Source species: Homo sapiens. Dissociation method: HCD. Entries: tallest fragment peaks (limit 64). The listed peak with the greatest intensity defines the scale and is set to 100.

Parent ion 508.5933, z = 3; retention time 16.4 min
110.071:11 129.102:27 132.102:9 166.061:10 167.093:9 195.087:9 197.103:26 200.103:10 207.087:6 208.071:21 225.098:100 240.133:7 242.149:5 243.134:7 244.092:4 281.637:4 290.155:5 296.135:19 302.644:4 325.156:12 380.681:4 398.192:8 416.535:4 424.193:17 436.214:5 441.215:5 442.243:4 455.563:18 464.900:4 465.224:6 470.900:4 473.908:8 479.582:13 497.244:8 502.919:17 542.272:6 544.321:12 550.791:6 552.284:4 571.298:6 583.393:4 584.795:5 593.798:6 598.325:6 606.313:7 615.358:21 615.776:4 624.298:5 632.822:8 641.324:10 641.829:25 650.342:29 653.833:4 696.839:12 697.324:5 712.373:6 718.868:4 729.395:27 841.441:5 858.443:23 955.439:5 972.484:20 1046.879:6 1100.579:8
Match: SHAQKNENARQQL
Reliability: high, 99%
Modified residues: none
Elemental formula: C61H102N24O22
Monoisotopic mass: 1522.7601 Da
Precursor error: -1.3 ppm
Precursor neutral mass: 1522.758 Da
Peak assignments: 110.071 is immonium H, 132.102 is y1, 197.103 is a2, 200.103 is int(AQ), 207.087 is b2-H2O, 225.098 is b2, 242.149 is y2-H2O, 243.134 is y2-NH3, 244.092 is int(NE), 296.135 is b3, 325.156 is b6-NH3++, 398.192 is b7++, 424.193 is b4, 442.243 is int(AQKN), 479.582 is y12+++, 502.919 is precursor-NH3+++, 544.321 is y4, 550.791 is y9++, 552.284 is b5, 598.325 is y5-NH3, 606.313 is y10-NH3++, 615.358 is y5, 624.298 is b11-NH3++, 641.829 is y11-NH3++, 650.342 is y11++, 696.839 is b12++, 712.373 is y6-NH3, 718.868 is y12++, 729.395 is y6, 858.443 is y7, 972.484 is y8, 1100.579 is y9